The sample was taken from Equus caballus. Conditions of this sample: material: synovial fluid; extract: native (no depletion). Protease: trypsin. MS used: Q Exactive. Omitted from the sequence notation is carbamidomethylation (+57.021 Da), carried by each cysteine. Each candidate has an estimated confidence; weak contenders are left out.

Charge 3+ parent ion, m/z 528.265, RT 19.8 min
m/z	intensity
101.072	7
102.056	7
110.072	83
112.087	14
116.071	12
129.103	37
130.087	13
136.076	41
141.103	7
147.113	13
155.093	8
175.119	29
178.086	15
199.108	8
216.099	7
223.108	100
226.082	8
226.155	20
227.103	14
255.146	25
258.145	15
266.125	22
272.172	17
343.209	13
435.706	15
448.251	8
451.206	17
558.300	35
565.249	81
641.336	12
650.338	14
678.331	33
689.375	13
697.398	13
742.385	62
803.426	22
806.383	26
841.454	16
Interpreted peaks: 101.072 Imm-Q | 110.072 Imm-H | 112.087 Imm-R-17 | 175.119 y1 | 216.099 int(NT) | 255.146 y2-17 | 266.125 b2 | 272.172 y2 | 343.209 y3 | 451.206 b4 | 558.300 y5 | 565.249 b5 | 641.336 y6-64 | 650.338 a6 | 678.331 b6 | 742.385 y7-64 | 806.383 y7 | 841.454 y8-64
Possible identities:
* HQGQNLVTM(ox)NTAPR 99%
Modifications: oxidation on M9 | Molecular formula: C64H107N23O22S | Share of listed intensity explained: 57% | Bonds covered: 9 of 13 | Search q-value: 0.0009